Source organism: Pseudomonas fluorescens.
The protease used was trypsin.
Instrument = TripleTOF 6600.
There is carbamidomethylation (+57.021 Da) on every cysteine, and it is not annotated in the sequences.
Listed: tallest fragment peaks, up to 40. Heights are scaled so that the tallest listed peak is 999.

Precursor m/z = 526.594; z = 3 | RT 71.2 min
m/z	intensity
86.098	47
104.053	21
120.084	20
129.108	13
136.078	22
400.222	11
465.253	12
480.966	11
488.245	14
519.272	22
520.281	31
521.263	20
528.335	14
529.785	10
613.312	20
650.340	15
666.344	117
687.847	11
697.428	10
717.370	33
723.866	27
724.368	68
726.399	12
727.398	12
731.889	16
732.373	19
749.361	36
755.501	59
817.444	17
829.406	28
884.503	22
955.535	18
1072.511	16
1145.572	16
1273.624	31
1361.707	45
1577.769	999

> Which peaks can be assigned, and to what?
519.272 → y5
666.344 → y6
829.406 → y7
1072.511 → y9
650.340 → y11++
723.866 → y12++
749.361 → b6
1577.769 → p
104.053 → immonium M
120.084 → immonium F
136.078 → immonium Y

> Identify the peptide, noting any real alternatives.
MFKVNEYFDGTVK, high, 99%

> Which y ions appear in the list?
y5, y6, y7, y9, y11 and y12.

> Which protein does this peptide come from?
Pyrimidine/purine nucleoside phosphorylase (ppnP, Q3K965), residues 1 to 13.

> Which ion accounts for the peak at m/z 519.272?
The peak at m/z 519.272 is y5: the last 5 residues (DGTVK), charge 1+.